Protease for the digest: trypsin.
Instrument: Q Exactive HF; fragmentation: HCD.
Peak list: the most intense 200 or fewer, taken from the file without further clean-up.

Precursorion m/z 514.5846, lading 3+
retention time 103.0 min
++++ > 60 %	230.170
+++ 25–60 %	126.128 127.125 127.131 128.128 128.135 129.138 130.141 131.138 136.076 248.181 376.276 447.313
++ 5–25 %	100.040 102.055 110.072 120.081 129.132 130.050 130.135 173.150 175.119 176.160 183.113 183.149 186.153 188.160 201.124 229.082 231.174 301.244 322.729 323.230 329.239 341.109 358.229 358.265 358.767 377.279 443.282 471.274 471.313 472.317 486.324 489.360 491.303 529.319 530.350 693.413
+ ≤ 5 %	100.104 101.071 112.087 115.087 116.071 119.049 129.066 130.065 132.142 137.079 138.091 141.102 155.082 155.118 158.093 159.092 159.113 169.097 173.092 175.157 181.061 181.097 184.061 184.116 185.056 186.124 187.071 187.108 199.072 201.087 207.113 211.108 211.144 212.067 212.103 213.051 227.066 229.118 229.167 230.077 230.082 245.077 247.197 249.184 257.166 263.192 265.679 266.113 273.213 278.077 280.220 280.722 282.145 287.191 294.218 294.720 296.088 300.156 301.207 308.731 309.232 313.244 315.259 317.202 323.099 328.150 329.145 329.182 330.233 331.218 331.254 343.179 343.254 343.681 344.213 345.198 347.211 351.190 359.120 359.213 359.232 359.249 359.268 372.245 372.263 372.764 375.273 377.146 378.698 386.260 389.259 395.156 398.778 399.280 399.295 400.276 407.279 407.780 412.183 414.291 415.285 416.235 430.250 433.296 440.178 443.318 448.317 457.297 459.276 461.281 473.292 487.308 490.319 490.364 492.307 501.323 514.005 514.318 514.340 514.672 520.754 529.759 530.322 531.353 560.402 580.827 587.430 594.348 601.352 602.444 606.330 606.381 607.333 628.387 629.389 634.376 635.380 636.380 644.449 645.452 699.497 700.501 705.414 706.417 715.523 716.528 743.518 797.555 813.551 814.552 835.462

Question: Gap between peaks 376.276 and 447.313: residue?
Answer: Gap 71.037: alanine (A), residue mass 71.037.

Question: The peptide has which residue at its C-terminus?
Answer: K, that is, lysine.

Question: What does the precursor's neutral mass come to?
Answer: It is 1540.732 Da, since (m/z − 1.00728) × 3 gives that value.

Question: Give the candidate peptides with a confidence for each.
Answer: (+42.01)-GEVEDNVYM(+15.99)AK(+229.16) - 0.95

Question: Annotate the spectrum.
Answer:
230.170 → tag ion
128.128 → tag reporter
376.276 → y1
129.138 → tag reporter
130.141 → tag reporter
127.131 → tag reporter
128.135 → tag reporter
127.125 → tag reporter
131.138 → tag reporter
126.128 → tag reporter
136.076 → Y immonium
447.313 → y2
358.265 → y1-H2O
102.055 → E immonium
129.132 → tag reporter
377.279 → y1 isotope
530.350 → y3-CH4SO
130.135 → tag reporter
231.174 → tag ion isotope
229.082 → b2
100.040 → b1
341.109 → internal EDN-H2O
693.413 → y4-CH4SO
137.079 → Y immonium isotope
448.317 → y2 isotope
201.087 → a2
594.348 → y3
359.120 → internal EDN
300.156 → a3
328.150 → b3
531.353 → y3-CH4SO isotope
359.249 → y1-NH3
329.145 → internal DNV
132.142 → tag reporter isotope

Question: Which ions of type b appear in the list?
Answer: b1, b2 and b3.

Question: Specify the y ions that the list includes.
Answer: y1, y2 and y3.

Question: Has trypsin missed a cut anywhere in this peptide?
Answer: No site was missed.